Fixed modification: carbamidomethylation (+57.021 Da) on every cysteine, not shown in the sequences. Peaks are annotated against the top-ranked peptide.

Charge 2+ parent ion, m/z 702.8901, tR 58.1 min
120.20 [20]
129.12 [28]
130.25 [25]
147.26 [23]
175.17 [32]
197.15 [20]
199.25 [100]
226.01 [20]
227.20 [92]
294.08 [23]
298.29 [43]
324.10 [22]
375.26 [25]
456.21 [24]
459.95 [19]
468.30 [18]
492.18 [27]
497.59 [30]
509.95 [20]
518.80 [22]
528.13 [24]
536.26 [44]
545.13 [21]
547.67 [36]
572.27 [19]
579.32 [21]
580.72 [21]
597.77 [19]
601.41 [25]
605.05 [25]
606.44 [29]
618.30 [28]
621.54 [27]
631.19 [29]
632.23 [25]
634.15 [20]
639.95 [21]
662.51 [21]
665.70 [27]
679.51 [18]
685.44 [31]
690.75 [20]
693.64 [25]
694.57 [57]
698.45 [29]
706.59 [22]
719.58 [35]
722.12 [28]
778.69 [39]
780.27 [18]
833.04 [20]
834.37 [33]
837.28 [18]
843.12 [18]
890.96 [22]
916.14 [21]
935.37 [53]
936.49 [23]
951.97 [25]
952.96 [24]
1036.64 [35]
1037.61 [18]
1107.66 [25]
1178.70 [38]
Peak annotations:
* 147.26 = y1 +K
* 294.08 = y2 +F
* 618.30 = y5 +PQV
* 719.58 = y6 +T
* 834.37 = y7 +D
* 935.37 = y8 +T
* 468.30 = y8^2
* 1036.64 = y9 +T
* 518.80 = y9^2
* 1107.66 = y10 +A
* 1178.70 = y11 +A
* 227.20 = b2 +LL
* 298.29 = b3 +A
* 129.12 = y1-H2O
* 375.26 = y3-H2O
* 601.41 = y5-NH3
* 199.25 = a2
* 120.20 = immonium F
* 936.49 = y8 isotope
* 1037.61 = y9 isotope
Match: LLAATTDTPQVFK
Match confidence: very high, 99%
PTMs: none; Molecular formula: C64H105N15O20; Calculated monoisotopic mass: 1403.7660 Da; Share of listed intensity explained: 39%; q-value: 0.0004; Order not fixed by the main ion series: P9-V11

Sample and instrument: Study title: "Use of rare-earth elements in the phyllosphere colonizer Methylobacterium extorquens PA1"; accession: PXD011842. Source organism: Methylorubrum extorquens PA1. Conditions of this sample: strain: PA1; material: bacterial cells; setting: in planta (Arabidopsis thaliana phyllosphere). Proteolysis: trypsin. Spectra were recorded on Orbitrap Fusion using HCD fragmentation. Fragments were measured at unit resolution, so match them within 0.5 m/z.